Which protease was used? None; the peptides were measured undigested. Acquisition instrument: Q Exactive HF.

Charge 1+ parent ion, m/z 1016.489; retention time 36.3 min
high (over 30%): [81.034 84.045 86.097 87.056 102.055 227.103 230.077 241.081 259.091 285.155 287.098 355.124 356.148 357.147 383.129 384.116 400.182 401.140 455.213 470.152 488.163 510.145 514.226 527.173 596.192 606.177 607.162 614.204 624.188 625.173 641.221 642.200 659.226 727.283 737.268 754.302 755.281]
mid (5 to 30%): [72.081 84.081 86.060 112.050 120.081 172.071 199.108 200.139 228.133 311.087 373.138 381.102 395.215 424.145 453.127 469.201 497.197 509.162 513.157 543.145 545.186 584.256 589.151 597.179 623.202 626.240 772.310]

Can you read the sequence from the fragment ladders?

Given a precursor m/z of 1016.489 and a charge of 1+, the neutral mass equals 1015.482 Da.

b series from the N-terminal end, starting value H+ (1.007):
b2 259.091: +258.084 = tentatively E + E
b3 373.138: +114.047 = N
b4 488.163: +115.025 = D
b5 545.186: +57.023 = G
b6 659.226: +114.040 = N
b7 772.310: +113.084 = L/I
Step from the final b ion to the whole peptide (MH+ - H2O): 226.17 = tentatively L/I + L/I

That gives (258.084 Da)NDGNL(226.17 Da); these steps do not settle the rest. L = Leu or Ile.

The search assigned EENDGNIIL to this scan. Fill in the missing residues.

The gap of 258.084 is EE, calculated 258.085.
The gap of 226.17 is IL, calculated 226.168.
Total: 1015.482 Da calculated, 1015.482 Da from the precursor.

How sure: 0.99
Explained peaks:
ion	m/z
internal NDG	287.098
imm. L/I	86.097
internal NDGN	401.140
b(4)-H2O	470.152
b(6)-NH3	642.200
b(7)-H2O	754.302
internal GNI	285.155
b(2)	259.091
b(6)-H2O	641.221
b(6)	659.226
imm. E-H2O	84.045
b(5)-H2O	527.173
a(1)	102.055
internal DGNI	400.182
b(7)-NH3	755.281
b(4)	488.163
imm. N	87.056
b(7)	772.310
b(5)	545.186
b(3)	373.138